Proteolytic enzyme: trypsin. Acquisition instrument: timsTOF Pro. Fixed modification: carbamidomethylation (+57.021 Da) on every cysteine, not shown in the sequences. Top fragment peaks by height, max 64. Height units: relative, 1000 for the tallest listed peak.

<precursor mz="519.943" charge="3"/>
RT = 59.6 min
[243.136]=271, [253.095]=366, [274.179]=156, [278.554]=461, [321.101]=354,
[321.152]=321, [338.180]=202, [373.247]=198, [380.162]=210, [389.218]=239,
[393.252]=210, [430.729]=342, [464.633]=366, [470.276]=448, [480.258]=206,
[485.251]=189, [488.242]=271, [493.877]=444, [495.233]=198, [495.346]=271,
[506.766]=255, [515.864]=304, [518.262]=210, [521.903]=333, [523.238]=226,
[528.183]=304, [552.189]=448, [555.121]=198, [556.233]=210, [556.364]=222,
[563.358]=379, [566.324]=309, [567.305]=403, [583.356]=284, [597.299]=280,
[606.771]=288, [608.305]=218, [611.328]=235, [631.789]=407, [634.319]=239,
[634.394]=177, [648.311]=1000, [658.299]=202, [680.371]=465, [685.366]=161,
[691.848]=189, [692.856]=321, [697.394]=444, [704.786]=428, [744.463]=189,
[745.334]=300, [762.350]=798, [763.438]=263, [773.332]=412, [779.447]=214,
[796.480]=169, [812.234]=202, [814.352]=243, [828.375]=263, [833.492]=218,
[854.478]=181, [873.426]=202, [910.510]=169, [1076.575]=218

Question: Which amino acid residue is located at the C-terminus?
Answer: R = arginine.

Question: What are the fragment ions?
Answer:
y2-NH3+	321.152
y2+	338.180
b4+	470.276
y3+	485.251
y7++	488.242
b5-NH3+	566.324
b5+	583.356
y4+	648.311
b6-NH3+	680.371
b6+	697.394
y5-NH3+	745.334
y5+	762.350
b7-NH3+	779.447
b7+	796.480
b8+	910.510

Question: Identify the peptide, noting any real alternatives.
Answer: KNLNLNVNYFYR [high]

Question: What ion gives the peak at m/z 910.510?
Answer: What appears at m/z 910.510 is b8+, namely the first 8 residues (KNLNLNVN), charge 1+.

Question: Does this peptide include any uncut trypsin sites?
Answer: Cleavage was missed after K1, for a total of 1.